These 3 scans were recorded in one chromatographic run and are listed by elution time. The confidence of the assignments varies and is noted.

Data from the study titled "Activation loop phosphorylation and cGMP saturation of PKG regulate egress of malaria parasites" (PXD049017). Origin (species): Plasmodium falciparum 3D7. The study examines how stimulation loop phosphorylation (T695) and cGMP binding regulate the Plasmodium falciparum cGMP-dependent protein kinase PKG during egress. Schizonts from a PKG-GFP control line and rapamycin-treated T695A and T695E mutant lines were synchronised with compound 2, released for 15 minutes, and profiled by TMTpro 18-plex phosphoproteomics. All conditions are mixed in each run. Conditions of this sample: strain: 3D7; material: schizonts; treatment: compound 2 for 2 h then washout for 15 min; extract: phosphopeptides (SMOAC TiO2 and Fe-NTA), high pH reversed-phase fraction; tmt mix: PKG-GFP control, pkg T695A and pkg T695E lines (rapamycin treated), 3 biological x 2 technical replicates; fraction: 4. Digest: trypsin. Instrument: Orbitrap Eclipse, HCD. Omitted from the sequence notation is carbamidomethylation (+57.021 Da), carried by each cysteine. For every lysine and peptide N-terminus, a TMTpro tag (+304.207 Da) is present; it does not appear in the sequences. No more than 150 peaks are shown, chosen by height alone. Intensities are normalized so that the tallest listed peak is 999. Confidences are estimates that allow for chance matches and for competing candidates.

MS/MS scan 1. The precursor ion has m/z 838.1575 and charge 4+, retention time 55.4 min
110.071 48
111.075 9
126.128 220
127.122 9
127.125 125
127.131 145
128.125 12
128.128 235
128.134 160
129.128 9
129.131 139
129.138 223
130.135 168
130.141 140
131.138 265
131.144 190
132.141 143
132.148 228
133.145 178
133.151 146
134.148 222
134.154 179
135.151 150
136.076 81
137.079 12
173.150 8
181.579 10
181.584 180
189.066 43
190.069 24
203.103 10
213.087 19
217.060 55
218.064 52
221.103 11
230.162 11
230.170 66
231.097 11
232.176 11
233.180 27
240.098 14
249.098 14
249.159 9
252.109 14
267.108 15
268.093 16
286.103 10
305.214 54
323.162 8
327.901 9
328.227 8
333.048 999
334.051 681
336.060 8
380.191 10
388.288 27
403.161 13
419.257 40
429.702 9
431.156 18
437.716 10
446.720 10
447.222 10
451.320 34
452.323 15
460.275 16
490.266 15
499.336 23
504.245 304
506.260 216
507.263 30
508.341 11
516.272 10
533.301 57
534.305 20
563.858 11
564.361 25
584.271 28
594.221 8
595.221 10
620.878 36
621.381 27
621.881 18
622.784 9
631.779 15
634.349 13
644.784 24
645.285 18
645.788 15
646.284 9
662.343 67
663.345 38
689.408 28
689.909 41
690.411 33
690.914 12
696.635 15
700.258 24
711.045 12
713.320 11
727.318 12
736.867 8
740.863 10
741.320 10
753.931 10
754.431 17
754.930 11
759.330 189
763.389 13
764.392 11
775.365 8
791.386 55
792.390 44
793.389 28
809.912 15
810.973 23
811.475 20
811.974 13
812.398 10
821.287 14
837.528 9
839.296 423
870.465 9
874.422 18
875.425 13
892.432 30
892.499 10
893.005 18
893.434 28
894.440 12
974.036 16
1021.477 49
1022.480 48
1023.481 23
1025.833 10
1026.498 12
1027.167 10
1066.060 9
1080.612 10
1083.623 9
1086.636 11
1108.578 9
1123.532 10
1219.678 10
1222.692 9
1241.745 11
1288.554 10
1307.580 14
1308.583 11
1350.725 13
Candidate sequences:
- NNEETETS[Phospho]DYYIEHNENKK 30%
- NNEETETSDY[Phospho]YIEHNENKK 30%
- NNEETETSDYY[Phospho]IEHNENKK 20%
- NNEETET[Phospho]SDYYIEHNENKK 15%
The site of the modification is ambiguous.
Protein's organism: Plasmodium falciparum
Assigned peaks for the leading candidate: 451.320 (y1); 499.336 (y3 2+); 563.858 (y4 2+); 620.878 (y5 2+); 689.408 (y6 2+); 753.931 (y7 2+); 419.257 (b1); 533.301 (b2); 662.343 (b3); 791.386 (b4); 892.432 (b5); 1021.477 (b6); 516.272 (b2-NH3); 874.422 (b5-H2O); 634.349 (a3); 763.389 (a4); 110.071 (immonium H); 136.076 (immonium Y); 305.214 (whole tag); 126.128 (tag reporter); 127.122 (tag reporter); 127.125 (tag reporter); 127.131 (tag reporter); 128.125 (tag reporter); 128.128 (tag reporter); 128.134 (tag reporter); 129.128 (tag reporter); 129.131 (tag reporter); 129.138 (tag reporter); 130.135 (tag reporter); 130.141 (tag reporter); 131.138 (tag reporter); 131.144 (tag reporter); 132.141 (tag reporter); 132.148 (tag reporter); 133.145 (tag reporter); 133.151 (tag reporter); 134.148 (tag reporter); 134.154 (tag reporter); 135.151 (tag reporter); 111.075 (immonium H isotope); 137.079 (immonium Y isotope); 452.323 (y1 isotope); 534.305 (b2 isotope); 621.381 (y5 2+ isotope); 621.881 (y5 2+ 2nd isotope); 663.345 (b3 isotope); 689.909 (y6 2+ isotope); 690.411 (y6 2+ 2nd isotope); 690.914 (y6 2+ 3rd isotope); 754.431 (y7 2+ isotope); 754.930 (y7 2+ 2nd isotope); 764.392 (a4 isotope); 792.390 (b4 isotope); 793.389 (b4 2nd isotope); 875.425 (b5-H2O isotope); 893.434 (b5 isotope); 894.440 (b5 2nd isotope); 1022.480 (b6 isotope); 1023.481 (b6 2nd isotope)

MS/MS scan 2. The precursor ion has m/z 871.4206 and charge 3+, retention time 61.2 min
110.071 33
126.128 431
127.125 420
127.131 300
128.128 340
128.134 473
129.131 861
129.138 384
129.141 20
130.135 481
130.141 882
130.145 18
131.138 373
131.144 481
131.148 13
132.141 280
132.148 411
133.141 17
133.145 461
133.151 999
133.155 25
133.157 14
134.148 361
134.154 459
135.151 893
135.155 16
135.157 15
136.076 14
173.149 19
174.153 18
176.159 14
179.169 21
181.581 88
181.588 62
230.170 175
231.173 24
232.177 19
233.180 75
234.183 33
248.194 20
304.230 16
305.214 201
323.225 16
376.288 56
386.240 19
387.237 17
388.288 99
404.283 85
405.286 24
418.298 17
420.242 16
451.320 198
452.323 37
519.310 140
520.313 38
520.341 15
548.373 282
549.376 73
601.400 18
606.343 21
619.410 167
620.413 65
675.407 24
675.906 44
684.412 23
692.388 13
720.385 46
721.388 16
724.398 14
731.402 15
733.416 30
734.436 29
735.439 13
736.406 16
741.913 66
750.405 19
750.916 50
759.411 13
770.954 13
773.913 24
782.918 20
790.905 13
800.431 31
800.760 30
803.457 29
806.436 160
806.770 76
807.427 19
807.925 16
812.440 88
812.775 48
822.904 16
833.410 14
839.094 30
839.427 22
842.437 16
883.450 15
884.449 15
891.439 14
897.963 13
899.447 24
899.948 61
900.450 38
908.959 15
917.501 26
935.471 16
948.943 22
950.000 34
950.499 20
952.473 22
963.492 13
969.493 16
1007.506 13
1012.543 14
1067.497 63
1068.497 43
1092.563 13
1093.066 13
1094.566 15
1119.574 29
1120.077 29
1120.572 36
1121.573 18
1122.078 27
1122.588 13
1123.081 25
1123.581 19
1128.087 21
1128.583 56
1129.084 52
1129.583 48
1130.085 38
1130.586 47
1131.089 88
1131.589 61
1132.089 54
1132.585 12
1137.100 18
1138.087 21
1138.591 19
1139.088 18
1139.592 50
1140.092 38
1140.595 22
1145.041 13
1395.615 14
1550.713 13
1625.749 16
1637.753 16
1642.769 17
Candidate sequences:
- VDSNYS[Phospho]DKNS[Phospho]DAPK 99%
Theoretical neutral mass: 2611.2390 Da
Precursor error: +0.4 ppm
Protein's organism: Plasmodium falciparum
Order taken from the database: S6-D7, K8-S10
Assigned peaks: 451.320 (y1); 548.373 (y2); 619.410 (y3); 734.436 (y4); 724.398 (y7 2+); 404.283 (b1); 519.310 (b2); 606.343 (b3); 720.385 (b4); 883.450 (b5); 601.400 (y3-H2O); 803.457 (y5-H3PO4); 917.501 (y6-H3PO4); 675.407 (y7-H3PO4 2+); 952.473 (b6-H3PO4); 1067.497 (b7-H3PO4); 750.405 (b8-H3PO4 2+); 807.427 (b9-H3PO4 2+); 376.288 (a1); 692.388 (a4); 136.076 (immonium Y); 305.214 (whole tag); 126.128 (tag reporter); 127.125 (tag reporter); 127.131 (tag reporter); 128.128 (tag reporter); 128.134 (tag reporter); 129.131 (tag reporter); 129.138 (tag reporter); 129.141 (tag reporter); 130.135 (tag reporter); 130.141 (tag reporter); 130.145 (tag reporter); 131.138 (tag reporter); 131.144 (tag reporter); 131.148 (tag reporter); 132.141 (tag reporter); 132.148 (tag reporter); 133.141 (tag reporter); 133.145 (tag reporter); 133.151 (tag reporter); 133.155 (tag reporter); 133.157 (tag reporter); 134.148 (tag reporter); 134.154 (tag reporter); 135.151 (tag reporter); 135.155 (tag reporter); 135.157 (tag reporter); 405.286 (b1 isotope); 452.323 (y1 isotope); 520.313 (b2 isotope); 549.376 (y2 isotope); 620.413 (y3 isotope); 721.388 (b4 isotope); 735.439 (y4 isotope); 807.925 (b9-H3PO4 2+ isotope); 884.449 (b5 isotope); 1068.497 (b7-H3PO4 isotope)

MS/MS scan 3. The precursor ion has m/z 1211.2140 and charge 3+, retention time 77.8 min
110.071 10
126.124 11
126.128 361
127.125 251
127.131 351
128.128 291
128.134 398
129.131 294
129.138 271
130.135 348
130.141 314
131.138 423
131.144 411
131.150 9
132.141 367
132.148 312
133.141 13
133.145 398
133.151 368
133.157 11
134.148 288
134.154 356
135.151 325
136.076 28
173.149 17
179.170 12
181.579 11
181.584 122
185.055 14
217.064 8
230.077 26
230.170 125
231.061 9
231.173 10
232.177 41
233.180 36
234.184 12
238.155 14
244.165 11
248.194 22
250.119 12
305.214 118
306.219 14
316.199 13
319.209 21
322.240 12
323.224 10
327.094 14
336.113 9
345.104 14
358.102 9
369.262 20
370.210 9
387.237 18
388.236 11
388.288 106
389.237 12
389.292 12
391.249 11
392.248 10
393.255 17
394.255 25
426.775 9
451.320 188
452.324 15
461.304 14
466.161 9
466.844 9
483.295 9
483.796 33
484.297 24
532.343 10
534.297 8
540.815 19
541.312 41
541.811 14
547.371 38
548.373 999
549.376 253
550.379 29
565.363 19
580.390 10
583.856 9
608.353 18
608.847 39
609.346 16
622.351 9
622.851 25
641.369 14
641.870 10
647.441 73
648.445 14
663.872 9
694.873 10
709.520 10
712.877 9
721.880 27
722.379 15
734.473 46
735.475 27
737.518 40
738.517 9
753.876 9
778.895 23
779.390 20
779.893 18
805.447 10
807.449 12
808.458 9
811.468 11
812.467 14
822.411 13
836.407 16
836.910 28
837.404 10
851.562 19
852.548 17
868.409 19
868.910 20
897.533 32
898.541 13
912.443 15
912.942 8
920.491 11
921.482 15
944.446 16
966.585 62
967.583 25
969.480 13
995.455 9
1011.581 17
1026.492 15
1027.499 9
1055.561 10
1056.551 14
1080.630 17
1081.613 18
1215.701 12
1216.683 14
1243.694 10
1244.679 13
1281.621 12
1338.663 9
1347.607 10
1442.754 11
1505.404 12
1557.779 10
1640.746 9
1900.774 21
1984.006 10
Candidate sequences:
- KNDNYM[Oxidation]DDNM[Oxidation]S[Phospho]IDDNDNYSVPK 70%
- KNDNY[Phospho]M[Oxidation]DDNM[Oxidation]SIDDNDNYSVPK 20%
The site of the modification is ambiguous.
Protein's organism: Plasmodium falciparum
Assigned peaks for the leading candidate: 451.320 (y1); 548.373 (y2); 647.441 (y3); 734.473 (y4); 897.533 (y5); 1011.581 (y6); 737.518 (b1); 369.262 (b1 2+); 851.562 (b2); 966.585 (b3); 483.796 (b3 2+); 1080.630 (b4); 540.815 (b4 2+); 1243.694 (b5); 622.351 (b5 2+); 709.520 (a1); 1215.701 (a5); 230.077 (int(ND)); 231.061 (int(DD)); 345.104 (int(DDN)); 136.076 (immonium Y); 305.214 (whole tag); 126.124 (tag reporter); 126.128 (tag reporter); 127.125 (tag reporter); 127.131 (tag reporter); 128.128 (tag reporter); 128.134 (tag reporter); 129.131 (tag reporter); 129.138 (tag reporter); 130.135 (tag reporter); 130.141 (tag reporter); 131.138 (tag reporter); 131.144 (tag reporter); 131.150 (tag reporter); 132.141 (tag reporter); 132.148 (tag reporter); 133.141 (tag reporter); 133.145 (tag reporter); 133.151 (tag reporter); 133.157 (tag reporter); 134.148 (tag reporter); 134.154 (tag reporter); 135.151 (tag reporter); 306.219 (whole tag isotope); 452.324 (y1 isotope); 484.297 (b3 2+ isotope); 549.376 (y2 isotope); 550.379 (y2 2nd isotope); 648.445 (y3 isotope); 735.475 (y4 isotope); 738.517 (b1 isotope); 898.541 (y5 isotope); 967.583 (b3 isotope)